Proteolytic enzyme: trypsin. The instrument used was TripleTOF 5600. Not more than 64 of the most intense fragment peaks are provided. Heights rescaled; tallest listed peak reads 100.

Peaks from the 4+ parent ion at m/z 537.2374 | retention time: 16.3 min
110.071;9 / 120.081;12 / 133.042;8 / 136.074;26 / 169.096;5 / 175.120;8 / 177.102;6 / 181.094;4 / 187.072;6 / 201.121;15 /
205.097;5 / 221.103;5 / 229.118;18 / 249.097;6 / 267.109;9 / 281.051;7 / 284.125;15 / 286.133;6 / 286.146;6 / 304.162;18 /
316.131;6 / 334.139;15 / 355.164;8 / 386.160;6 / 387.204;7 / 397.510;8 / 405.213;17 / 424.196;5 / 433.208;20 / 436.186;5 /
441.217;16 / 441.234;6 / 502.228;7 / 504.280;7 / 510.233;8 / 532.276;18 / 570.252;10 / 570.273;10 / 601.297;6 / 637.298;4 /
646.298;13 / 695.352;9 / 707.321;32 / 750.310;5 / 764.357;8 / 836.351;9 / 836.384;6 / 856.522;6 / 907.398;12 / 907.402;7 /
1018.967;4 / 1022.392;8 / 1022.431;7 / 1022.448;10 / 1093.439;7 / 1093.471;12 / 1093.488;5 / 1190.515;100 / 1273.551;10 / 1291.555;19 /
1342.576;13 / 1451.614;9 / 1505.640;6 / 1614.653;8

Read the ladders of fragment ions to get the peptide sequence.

Given a precursor m/z of 537.2374 and a charge of 4+, the neutral mass equals 2144.920 Da.

y ions, from the C-terminus, starting at water plus a proton (19.018):
y1 175.120: +156.102 = R
y2 304.162: +129.042 = E
y3 441.217: +137.055 = H
y4 570.273: +129.056 = E
y5 707.321: +137.048 = H
y6 836.351: +129.030 = E
y7 907.402: +71.051 = A
y8 1022.431: +115.029 = D
y9 1093.471: +71.040 = A
y10 1190.515: +97.044 = P
y11 1291.555: +101.040 = T
y13 1614.653: +323.098 = a gap that fits C(+57.02) + Y (order open)
What remains between the final y ion and the whole peptide (MH+)? 531.27 = a stretch that the mass alone does not identify

b series, reading in from the N-terminus, initial value a proton (1.007):
b2 229.118: +228.111 = a gap that fits D + L/I, or E + V, or M + P (order open)
b3 286.146: +57.028 = G
b4 433.208: +147.062 = F
b5 532.276: +99.068 = V
b6 695.352: +163.076 = Y

Given the precursor mass, the b ion at 695.352 and the y ion at 1291.555 break bonds that are 160.03 apart: C(+57.02)

Together the steps give [228.111]GFVYC[+57.0215]TPADAEHEHER, with each open stretch written as its mass.

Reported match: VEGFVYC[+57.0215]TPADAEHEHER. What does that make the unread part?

The gap of 228.111 is VE, calculated 228.111.
The peptide's calculated mass is 2144.922 Da.

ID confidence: 0.99
Marked peaks:
immonium H 110.071
immonium F 120.081
immonium C(cam) 133.042
immonium Y 136.074
int(PA) 169.096
y1 175.120
int(GF-CO) 177.102
int(EG) 187.072
a2 201.121
int(GF) 205.097
b2 229.118
int(EH-H2O) 249.097
int(EH) 267.109
int(PAD) 284.125
b3 286.146
y2 304.162
int(EGF-H2O) 316.131
int(EGF) 334.139
int(PADA) 355.164
y10+++ 397.510
a4 405.213
y3-NH3 424.196
b4 433.208
y3 441.217
a5 504.280
b5 532.276
y4 570.273
y11-H2O++ 637.298
y11++ 646.298
b6 695.352
y5 707.321
y6 836.351
y7 907.402
y8 1022.431
y9 1093.471
y10 1190.515
y11-H2O 1273.551
y11 1291.555
y12 1451.614
y13 1614.653